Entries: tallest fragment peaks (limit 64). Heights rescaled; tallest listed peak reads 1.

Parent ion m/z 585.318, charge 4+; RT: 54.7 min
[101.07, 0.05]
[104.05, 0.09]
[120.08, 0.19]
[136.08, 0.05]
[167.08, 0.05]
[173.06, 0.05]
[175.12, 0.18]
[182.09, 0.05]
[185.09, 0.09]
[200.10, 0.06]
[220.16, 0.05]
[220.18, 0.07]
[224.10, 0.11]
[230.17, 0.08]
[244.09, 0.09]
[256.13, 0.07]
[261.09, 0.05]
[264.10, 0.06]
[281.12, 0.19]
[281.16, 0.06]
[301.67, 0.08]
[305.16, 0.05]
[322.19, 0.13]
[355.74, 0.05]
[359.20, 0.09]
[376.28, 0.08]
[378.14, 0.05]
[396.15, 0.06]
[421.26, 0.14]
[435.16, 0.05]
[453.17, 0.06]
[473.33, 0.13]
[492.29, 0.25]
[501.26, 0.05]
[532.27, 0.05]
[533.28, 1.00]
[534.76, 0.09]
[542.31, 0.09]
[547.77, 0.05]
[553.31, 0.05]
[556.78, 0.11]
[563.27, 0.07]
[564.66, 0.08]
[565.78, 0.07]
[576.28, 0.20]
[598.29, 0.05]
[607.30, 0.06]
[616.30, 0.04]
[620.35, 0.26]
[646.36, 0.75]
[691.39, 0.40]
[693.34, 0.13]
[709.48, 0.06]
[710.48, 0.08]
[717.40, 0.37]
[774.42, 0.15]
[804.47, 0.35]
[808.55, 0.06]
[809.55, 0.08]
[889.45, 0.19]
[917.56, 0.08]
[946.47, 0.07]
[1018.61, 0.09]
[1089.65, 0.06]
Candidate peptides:
1. [+229.1629]-TSDIAGDGTTTATILAQAVFR: 99%
Mods: a TMT 6/10/11-plex tag on the N-terminus
Intensity explained: 62%
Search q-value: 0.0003
Protein match: Chaperonin GroEL (groL, A0A6P1ZMB9)
Species: Oceanidesulfovibrio marinus
Stretches of unproven order: T1-D3
Fragment assignments: 533.28 -> b3, 646.36 -> b4, 691.39 -> y6, 717.40 -> b5, 804.47 -> y7, 620.35 -> y5, 492.29 -> y4, 120.08 -> F immonium, 889.45 -> b7, 175.12 -> y1, 774.42 -> b6, 421.26 -> y3, 322.19 -> y2, 1018.61 -> y9, 244.09 -> internal AGD, 230.17 -> tag ion, 917.56 -> y8, 946.47 -> b8, 1089.65 -> y10, 200.10 -> internal AQ, 305.16 -> y2-NH3, 101.07 -> Q immonium, 173.06 -> internal GD

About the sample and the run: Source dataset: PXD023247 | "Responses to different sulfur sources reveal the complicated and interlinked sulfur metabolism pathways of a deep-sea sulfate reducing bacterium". The sample was obtained from Oceanidesulfovibrio marinus. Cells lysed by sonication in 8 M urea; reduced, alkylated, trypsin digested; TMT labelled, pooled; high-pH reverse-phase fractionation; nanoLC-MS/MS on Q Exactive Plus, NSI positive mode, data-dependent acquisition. Recorded for this sample: run type: fraction series; strain: CS1; material: cells. Enzyme: trypsin. Measured on Q Exactive Plus (HCD).